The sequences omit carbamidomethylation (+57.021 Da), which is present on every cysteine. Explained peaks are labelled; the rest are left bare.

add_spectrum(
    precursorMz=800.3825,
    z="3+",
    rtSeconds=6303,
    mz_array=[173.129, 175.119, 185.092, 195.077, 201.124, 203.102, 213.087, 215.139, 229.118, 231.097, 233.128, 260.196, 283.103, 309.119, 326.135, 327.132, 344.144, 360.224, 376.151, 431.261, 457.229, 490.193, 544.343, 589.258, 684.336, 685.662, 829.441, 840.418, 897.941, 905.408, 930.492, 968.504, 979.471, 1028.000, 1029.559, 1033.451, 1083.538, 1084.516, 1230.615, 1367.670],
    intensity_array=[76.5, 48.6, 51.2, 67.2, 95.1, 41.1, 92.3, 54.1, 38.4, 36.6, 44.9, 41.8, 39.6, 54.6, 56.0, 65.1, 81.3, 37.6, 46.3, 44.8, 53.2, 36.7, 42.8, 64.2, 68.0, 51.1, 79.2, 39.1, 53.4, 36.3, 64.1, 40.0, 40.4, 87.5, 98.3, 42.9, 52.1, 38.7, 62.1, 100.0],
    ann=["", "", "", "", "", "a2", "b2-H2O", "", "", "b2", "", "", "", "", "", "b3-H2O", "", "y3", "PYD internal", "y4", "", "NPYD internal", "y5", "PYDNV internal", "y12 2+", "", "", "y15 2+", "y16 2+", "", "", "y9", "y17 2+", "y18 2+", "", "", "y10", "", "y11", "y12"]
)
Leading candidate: ETNPYDNVVHFDGETHLANVK
Estimated probability: 0.99
Bonds covered: 12 of 20
From protein: Protein TolB (tag-10, G5EG67)
Residues: 54-74
Taxon: Caenorhabditis elegans
Measured neutral mass: 2398.126 Da
Order not shown by the fragments: E1-T2, N7-V9, G13-H16, N19-K21

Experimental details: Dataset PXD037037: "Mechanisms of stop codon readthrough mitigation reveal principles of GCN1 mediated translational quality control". Species in the dataset: Caenorhabditis elegans and Homo sapiens. The digesting enzyme was trypsin. Fragmentation was carried out by HCD, with Q Exactive HF as the instrument.